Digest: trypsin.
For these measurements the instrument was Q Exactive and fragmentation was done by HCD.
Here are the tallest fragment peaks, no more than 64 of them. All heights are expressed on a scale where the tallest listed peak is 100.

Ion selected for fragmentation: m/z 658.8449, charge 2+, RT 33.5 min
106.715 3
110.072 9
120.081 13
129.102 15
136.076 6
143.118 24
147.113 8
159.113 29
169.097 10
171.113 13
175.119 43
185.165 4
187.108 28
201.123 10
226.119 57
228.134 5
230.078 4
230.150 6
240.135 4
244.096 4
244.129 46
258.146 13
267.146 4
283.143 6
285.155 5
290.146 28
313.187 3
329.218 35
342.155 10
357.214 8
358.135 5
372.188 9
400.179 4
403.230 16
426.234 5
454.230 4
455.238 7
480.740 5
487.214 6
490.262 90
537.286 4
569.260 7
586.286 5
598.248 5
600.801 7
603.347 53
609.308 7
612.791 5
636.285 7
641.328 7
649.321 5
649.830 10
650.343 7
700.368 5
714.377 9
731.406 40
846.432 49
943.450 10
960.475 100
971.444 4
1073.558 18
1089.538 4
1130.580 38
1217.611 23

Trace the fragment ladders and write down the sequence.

With a charge of 2+, the precursor at m/z 658.8449 amounts to 1315.675 Da as a neutral molecule.

y series, C-terminal residue first, counted from water plus a proton (19.018):
y1 175.119: +156.101 = R
y2 290.146: +115.027 = D
y3 403.230: +113.084 = L/I
y4 490.262: +87.032 = S
y5 603.347: +113.085 = L/I
y6 731.406: +128.059 = Q
y7 846.432: +115.026 = D
y8 960.475: +114.043 = N
y9 1073.558: +113.083 = L/I
y10 1130.580: +57.022 = G
y11 1217.611: +87.031 = S
Final y -> MH+: 99.07 = V

In the b series, reading runs from the N-terminus and begins at a proton (1.007):
b2 187.108: +186.101 = tentatively S + V, order unknown
b3 244.129: +57.021 = G
b4 357.214: +113.085 = L/I
b6 586.286: +229.072 = tentatively D + N, order unknown

The peptide in the match is VSGLNDQISIDR, at 1315.673 Da by calculation. Caveat: nothing in these steps tells L from I.

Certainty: high
Ions assigned:
175.12 → y1
290.15 → y2
403.23 → y3
490.26 → y4
603.35 → y5
731.41 → y6
846.43 → y7
960.48 → y8
480.74 → y8^2
1073.56 → y9
537.29 → y9^2
1130.58 → y10
1217.61 → y11
609.31 → y11^2
187.11 → b2
244.13 → b3
357.21 → b4
586.29 → b6
714.38 → y6-NH3
943.45 → y8-NH3
600.80 → y11-NH3^2
169.10 → b2-H2O
226.12 → b3-H2O
454.23 → b5-NH3
569.26 → b6-NH3
159.11 → a2
329.22 → a4
143.12 → internal-GL-CO
171.11 → internal-GL
201.12 → internal-IS
228.13 → internal-LN
230.08 → internal-ND
240.14 → internal-SGL-H2O
258.15 → internal-SGL
285.16 → internal-GLN
358.14 → internal-NDQ
372.19 → internal-SGLN
400.18 → internal-GLND